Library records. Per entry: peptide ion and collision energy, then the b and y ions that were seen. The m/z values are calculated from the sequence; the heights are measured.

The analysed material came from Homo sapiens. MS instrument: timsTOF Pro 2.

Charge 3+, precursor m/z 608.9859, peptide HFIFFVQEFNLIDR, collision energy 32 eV
> mass_to_charge 906.468, h 999, label y_7
> mass_to_charge 692.355, h 877, label b_5
> mass_to_charge 791.424, h 877, label b_6
> mass_to_charge 398.219, h 853, label b_3
> mass_to_charge 545.287, h 731, label b_4
> mass_to_charge 919.482, h 731, label b_7
> mass_to_charge 777.425, h 366, label y_6
> mass_to_charge 1048.525, h 244, label b_8

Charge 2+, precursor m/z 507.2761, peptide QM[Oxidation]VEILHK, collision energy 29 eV
> mass_to_charge 639.382, h 999, label y_5
> mass_to_charge 738.451, h 980, label y_6
> mass_to_charge 510.340, h 870, label y_4
> mass_to_charge 276.101, h 555, label b_2
> mass_to_charge 375.170, h 462, label b_3
> mass_to_charge 397.256, h 416, label y_3
> mass_to_charge 284.172, h 370, label y_2
> mass_to_charge 617.296, h 361, label b_5
> mass_to_charge 504.212, h 222, label b_4
> mass_to_charge 867.439, h 92, label b_7

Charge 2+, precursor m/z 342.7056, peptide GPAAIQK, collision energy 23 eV
> mass_to_charge 530.330, h 999, label y_5
> mass_to_charge 297.156, h 742, label b_4
> mass_to_charge 275.171, h 409, label y_2
> mass_to_charge 459.293, h 390, label y_4
> mass_to_charge 388.255, h 209, label y_3
> mass_to_charge 627.382, h 105, label y_6

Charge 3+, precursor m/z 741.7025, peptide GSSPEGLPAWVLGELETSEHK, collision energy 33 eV
> mass_to_charge 422.214, h 999, label y_7^2
> mass_to_charge 515.246, h 780, label y_9^2
> mass_to_charge 714.362, h 780, label y_12^2
> mass_to_charge 798.407, h 753, label y_14^2
> mass_to_charge 854.949, h 739, label y_15^2
> mass_to_charge 947.981, h 726, label y_17^2
> mass_to_charge 730.337, h 698, label y_6
> mass_to_charge 601.294, h 643, label y_5
> mass_to_charge 1029.485, h 616, label y_9
> mass_to_charge 329.146, h 575, label b_4
> mass_to_charge 284.172, h 356, label y_2
> mass_to_charge 458.188, h 356, label b_5
> mass_to_charge 749.880, h 356, label y_13^2
> mass_to_charge 571.788, h 315, label y_10^2
> mass_to_charge 883.460, h 315, label y_16^2
> mass_to_charge 500.246, h 301, label y_4
> mass_to_charge 843.421, h 301, label y_7
> mass_to_charge 996.507, h 301, label y_18^2
> mass_to_charge 413.214, h 287, label y_3
> mass_to_charge 972.463, h 151, label y_8
> mass_to_charge 982.463, h 151, label b_10
> mass_to_charge 1142.569, h 151, label y_10
> mass_to_charge 1241.637, h 151, label y_11
> mass_to_charge 628.294, h 137, label b_7
> mass_to_charge 796.384, h 137, label b_9

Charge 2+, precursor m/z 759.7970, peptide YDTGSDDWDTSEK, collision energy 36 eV
> mass_to_charge 380.145, h 999, label b_3
> mass_to_charge 464.235, h 598, label y_4
> mass_to_charge 279.098, h 577, label b_2
> mass_to_charge 363.187, h 525, label y_3
> mass_to_charge 437.167, h 474, label b_4
> mass_to_charge 524.199, h 474, label b_5
> mass_to_charge 880.368, h 443, label y_7
> mass_to_charge 754.253, h 433, label b_7
> mass_to_charge 940.332, h 422, label b_8
> mass_to_charge 765.341, h 412, label y_6
> mass_to_charge 995.395, h 412, label y_8
> mass_to_charge 579.262, h 391, label y_5
> mass_to_charge 639.226, h 258, label b_6
> mass_to_charge 1240.496, h 227, label y_11
> mass_to_charge 1082.427, h 206, label y_9
> mass_to_charge 1139.449, h 103, label y_10

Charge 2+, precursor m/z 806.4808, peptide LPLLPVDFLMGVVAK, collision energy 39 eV
> mass_to_charge 324.228, h 999, label b_3
> mass_to_charge 416.287, h 691, label y_4
> mass_to_charge 437.312, h 691, label b_4
> mass_to_charge 717.433, h 531, label y_7
> mass_to_charge 473.308, h 521, label y_5
> mass_to_charge 211.144, h 500, label b_2
> mass_to_charge 604.349, h 457, label y_6
> mass_to_charge 1175.649, h 213, label y_11
> mass_to_charge 748.460, h 128, label b_7
> mass_to_charge 1078.597, h 117, label y_10

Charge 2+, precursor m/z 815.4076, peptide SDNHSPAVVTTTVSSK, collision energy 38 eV
> mass_to_charge 541.200, h 999, label b_5
> mass_to_charge 808.358, h 423, label b_8
> mass_to_charge 1089.615, h 423, label y_11
> mass_to_charge 1109.522, h 391, label b_11
> mass_to_charge 454.168, h 380, label b_4
> mass_to_charge 709.290, h 293, label b_7
> mass_to_charge 1176.647, h 282, label y_12
> mass_to_charge 822.457, h 271, label y_8
> mass_to_charge 907.427, h 109, label b_9

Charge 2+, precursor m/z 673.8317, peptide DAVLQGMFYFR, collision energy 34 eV
> mass_to_charge 286.140, h 999, label b_3
> mass_to_charge 820.381, h 845, label y_6
> mass_to_charge 948.440, h 297, label y_7
> mass_to_charge 632.319, h 247, label y_4
> mass_to_charge 485.251, h 211, label y_3
> mass_to_charge 399.224, h 165, label b_4
> mass_to_charge 1061.524, h 147, label y_8
> mass_to_charge 322.187, h 125, label y_2
> mass_to_charge 1160.592, h 125, label y_9
> mass_to_charge 763.360, h 97, label y_5
> mass_to_charge 527.282, h 93, label b_5
> mass_to_charge 715.344, h 39, label b_7
> mass_to_charge 584.304, h 36, label b_6

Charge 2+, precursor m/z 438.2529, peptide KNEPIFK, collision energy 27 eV
> mass_to_charge 747.404, h 999, label y_6
> mass_to_charge 504.318, h 642, label y_4
> mass_to_charge 294.181, h 515, label y_2
> mass_to_charge 582.325, h 475, label b_5
> mass_to_charge 372.188, h 366, label b_3
> mass_to_charge 633.361, h 280, label y_5
> mass_to_charge 729.393, h 271, label b_6
> mass_to_charge 407.265, h 249, label y_3
> mass_to_charge 469.241, h 212, label b_4
> mass_to_charge 243.145, h 95, label b_2